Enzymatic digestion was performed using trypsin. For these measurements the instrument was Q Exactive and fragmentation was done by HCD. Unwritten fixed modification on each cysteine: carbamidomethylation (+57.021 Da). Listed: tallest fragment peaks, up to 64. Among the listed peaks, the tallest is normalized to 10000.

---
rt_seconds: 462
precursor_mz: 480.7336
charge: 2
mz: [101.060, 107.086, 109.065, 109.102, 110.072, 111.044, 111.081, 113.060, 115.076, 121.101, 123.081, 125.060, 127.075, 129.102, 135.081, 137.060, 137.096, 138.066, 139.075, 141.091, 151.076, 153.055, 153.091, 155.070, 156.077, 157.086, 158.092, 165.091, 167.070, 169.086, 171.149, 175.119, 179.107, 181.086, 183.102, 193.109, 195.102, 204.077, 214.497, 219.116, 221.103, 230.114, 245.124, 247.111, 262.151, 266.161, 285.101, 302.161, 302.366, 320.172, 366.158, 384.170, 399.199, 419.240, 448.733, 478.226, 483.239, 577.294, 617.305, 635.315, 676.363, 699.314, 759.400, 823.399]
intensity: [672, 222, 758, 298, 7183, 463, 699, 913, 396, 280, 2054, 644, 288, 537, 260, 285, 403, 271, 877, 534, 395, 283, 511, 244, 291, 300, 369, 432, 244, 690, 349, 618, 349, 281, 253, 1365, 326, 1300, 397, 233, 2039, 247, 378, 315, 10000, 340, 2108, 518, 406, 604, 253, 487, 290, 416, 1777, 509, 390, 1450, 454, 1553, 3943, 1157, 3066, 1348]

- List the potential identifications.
  1. HM(ox)VVTDSR (99%)

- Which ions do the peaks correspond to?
  - imm. H, 110.072
- y1-17, 158.092
- y1, 175.119
- internal M(ox)V-28, 219.116
- b2-64, 221.103
- y2-17, 245.124
- internal M(ox)V, 247.111
- y2, 262.151
- b2, 285.101
- b3-64, 320.172
- b3-18, 366.158
- b3, 384.170
- b4-64, 419.240
- precursor-64^2, 448.733
- y4, 478.226
- b4, 483.239
- y5, 577.294
- b6-64, 635.315
- y6, 676.363
- b6, 699.314
- y7-64, 759.400
- y7, 823.399

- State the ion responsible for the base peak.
  At m/z 262.151 the ion is y2, which denotes the last 2 residues (SR), charge 1+.

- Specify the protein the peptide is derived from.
  Small ribosomal subunit protein bS16 (rpsP, Q5ZYH3), residues 18 to 25.

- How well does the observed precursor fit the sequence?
  Referenced to the computed m/z of 480.7320, the error is +3.3 ppm.